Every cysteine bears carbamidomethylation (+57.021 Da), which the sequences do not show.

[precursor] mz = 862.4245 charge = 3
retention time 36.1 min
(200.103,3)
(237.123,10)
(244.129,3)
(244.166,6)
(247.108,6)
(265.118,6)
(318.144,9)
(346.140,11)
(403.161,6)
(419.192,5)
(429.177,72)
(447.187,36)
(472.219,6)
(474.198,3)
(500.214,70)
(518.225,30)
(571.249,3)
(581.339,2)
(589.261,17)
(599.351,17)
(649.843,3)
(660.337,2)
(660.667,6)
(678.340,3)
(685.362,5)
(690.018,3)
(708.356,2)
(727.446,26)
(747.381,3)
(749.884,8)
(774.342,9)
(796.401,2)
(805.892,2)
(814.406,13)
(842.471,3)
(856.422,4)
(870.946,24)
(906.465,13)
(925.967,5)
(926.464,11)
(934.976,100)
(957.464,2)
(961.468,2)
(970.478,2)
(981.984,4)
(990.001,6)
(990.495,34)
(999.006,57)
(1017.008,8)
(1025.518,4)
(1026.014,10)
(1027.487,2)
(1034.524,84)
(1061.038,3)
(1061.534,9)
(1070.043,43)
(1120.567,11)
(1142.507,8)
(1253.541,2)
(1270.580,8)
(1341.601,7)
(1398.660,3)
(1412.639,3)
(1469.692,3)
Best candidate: (pyro)-QAYTAAQGALEEANRGEDKPNQLK [0.99]
Modified residues: cyclisation to pyroglutamate on the N-terminus
Elemental formula: C109H173N33O40
Monoisotopic mass: 2584.2518 Da
Mass error: -0.0 ppm
Matched intensity: 89%
Backbone bonds with an ion: 14 of 23
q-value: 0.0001
Source protein: ATP synthase epsilon chain (atpC, P26533)
Order not fixed by the main ion series: Q1-Y3, N14-E17, P20-K24
Fragment matches: int. AQ at 200.103, int. YT-CO at 237.123, int. DK at 244.129, int. YT-H2O at 247.108, int. YT at 265.118, a3 at 318.144, b3 at 346.140, a4 at 419.192, b4-H2O at 429.177, b4 at 447.187, b5-H2O at 500.214, b5 at 518.225, b6-H2O at 571.249, b6 at 589.261, y5 at 599.351, y11++ at 649.843, y12++ at 685.362, y6 at 727.446, y21+++ at 747.381, y13++ at 749.884, b8 at 774.342, y14-NH3++ at 805.892, y14++ at 814.406, y7 at 842.471, precursor-H2O+++ at 856.422, y15++ at 870.946, y16++ at 906.465, y17-H2O++ at 925.967, y17-NH3++ at 926.464, y17++ at 934.976, y18-H2O++ at 990.001, y18-NH3++ at 990.495, y18++ at 999.006, y19-H2O++ at 1025.518, y19-NH3++ at 1026.014, y19++ at 1034.524, y20-H2O++ at 1061.038, y20-NH3++ at 1061.534, y20++ at 1070.043, y21++ at 1120.567

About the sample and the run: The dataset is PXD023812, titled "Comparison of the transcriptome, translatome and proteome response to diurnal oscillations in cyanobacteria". organism=Synechocystis sp. PCC 6803 substr. GT-I. Sample details: strain: PCC 6803 substrain GT-I; material: cells; medium: BG-11; setting: turbidostat photobioreactor, artificial day-night light regime, 7% CO2. Digestion enzyme: trypsin. Acquisition: HCD on Q Exactive HF.